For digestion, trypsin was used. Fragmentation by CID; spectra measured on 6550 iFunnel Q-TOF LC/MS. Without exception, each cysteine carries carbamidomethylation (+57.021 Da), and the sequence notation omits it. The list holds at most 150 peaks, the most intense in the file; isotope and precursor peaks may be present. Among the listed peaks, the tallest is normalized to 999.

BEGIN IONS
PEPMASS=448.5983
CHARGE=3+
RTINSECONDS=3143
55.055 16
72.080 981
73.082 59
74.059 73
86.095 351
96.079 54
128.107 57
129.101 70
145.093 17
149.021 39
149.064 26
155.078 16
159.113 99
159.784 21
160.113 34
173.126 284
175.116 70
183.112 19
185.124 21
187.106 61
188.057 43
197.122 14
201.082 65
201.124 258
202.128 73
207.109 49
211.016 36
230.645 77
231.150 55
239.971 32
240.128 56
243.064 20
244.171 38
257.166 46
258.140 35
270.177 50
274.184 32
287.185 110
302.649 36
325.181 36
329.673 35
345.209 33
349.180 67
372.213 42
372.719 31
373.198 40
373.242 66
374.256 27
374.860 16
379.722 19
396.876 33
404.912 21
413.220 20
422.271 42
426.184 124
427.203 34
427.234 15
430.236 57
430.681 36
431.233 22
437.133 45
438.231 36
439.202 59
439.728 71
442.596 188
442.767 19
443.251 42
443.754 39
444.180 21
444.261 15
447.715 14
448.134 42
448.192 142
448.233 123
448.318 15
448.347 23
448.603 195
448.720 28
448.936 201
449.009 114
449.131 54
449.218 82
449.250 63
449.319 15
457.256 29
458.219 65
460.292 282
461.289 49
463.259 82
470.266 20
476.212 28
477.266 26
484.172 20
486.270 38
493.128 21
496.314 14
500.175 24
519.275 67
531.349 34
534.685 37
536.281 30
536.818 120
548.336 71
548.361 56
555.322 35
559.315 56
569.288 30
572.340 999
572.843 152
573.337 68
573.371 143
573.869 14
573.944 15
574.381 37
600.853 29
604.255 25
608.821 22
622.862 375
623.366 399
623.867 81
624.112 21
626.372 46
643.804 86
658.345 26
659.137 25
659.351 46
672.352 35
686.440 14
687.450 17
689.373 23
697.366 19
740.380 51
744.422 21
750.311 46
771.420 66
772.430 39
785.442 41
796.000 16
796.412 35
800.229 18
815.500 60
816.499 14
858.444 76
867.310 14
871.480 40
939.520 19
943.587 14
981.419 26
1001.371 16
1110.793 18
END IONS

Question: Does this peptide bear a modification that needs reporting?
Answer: No modifications to list.

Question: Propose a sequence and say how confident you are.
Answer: VTAEKEILSVVR
Estimated confidence: very likely

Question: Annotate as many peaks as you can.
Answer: immonium V = 72.08, immonium T = 74.06, immonium L/I = 86.10, int. SV-CO = 159.11, a2+ = 173.13, y1+ = 175.12, b2-H2O+ = 183.11, int. SV = 187.11, b2+ = 201.12, b2+ isotope = 202.13, y4++ = 230.65, y2+ = 274.18, y5++ = 287.19, b6++ = 329.67, precursor-H2O+++ = 442.60, y4-NH3+ = 443.25, y4+ = 460.29, b9-H2O++ = 477.27, b9++ = 486.27, y9++ = 536.82, y10++ = 572.34, y10++ isotope = 572.84, y5+ = 573.37, y11++ = 622.86, y11++ isotope = 623.37, y11++ 2nd isotope = 623.87, b6+ = 658.35, y6+ = 686.44, b7+ = 771.42, b7+ isotope = 772.43, y7+ = 815.50, y7+ isotope = 816.50, y8+ = 943.59

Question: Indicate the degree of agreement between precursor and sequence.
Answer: The m/z should be 448.6013 in theory, so the error is -6.6 ppm.